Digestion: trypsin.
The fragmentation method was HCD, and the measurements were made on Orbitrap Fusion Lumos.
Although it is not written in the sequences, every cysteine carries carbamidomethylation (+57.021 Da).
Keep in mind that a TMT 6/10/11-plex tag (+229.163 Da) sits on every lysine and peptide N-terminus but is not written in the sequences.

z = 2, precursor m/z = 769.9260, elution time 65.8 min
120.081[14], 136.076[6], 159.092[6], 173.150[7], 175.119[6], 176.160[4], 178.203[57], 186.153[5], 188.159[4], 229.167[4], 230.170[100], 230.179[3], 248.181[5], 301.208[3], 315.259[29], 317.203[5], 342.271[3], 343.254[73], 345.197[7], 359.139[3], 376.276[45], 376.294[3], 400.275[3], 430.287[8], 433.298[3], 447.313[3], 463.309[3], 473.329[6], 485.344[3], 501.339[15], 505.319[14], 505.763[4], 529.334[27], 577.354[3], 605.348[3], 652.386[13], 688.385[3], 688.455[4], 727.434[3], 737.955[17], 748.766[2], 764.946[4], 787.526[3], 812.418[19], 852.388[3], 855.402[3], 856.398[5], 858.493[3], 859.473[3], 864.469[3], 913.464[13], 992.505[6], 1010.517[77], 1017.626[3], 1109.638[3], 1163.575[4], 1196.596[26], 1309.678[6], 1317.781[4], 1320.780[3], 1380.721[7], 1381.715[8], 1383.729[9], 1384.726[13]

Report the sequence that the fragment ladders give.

The precursor at m/z 769.9260 with charge 2+ has a neutral mass of 1537.837 Da.

Here is the y series, read from the C-terminus and starting from water plus a proton (19.018):
y1 376.276: +357.258 = K(+229.16)
y2 505.319: +129.043 = E
y3 652.386: +147.067 = F
y4 812.418: +160.032 = C(+57.02)
y5 913.464: +101.046 = T
y6 1010.517: +97.053 = P
y7 1196.596: +186.079 = W
Interval from the last y ion to the full peptide (MH+): 342.25 = L/I with the terminal +229.16

b series, N-terminal end first, starting from the mass of a proton (1.007):
b1 343.254: +342.247 = L/I with the terminal +229.16
b2 529.334: +186.080 = W
b4 727.434: +198.100 = possibly P + T (order not shown)
b ion 1163.575: +436.141 = a gap (residues unknown)
Interval from the last b ion to the full peptide (MH+ less H2O): 357.26 = K(+229.16)

matched_peptide = LWPTCFEK; calculated_mass = 1537.837 Da. These steps cannot tell L from I.

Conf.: 99%
Peak assignments: 120.081 = imm. F, 159.092 = imm. W, 230.170 = intact tag, 315.259 = a1, 343.254 = b1, 359.139 = int. PTC, 376.276 = y1, 501.339 = a2, 505.319 = y2, 505.763 = y6^2, 529.334 = b2, 652.386 = y3, 727.434 = b4, 812.418 = y4, 913.464 = y5, 992.505 = y6-18, 1010.517 = y6, 1163.575 = b7, 1196.596 = y7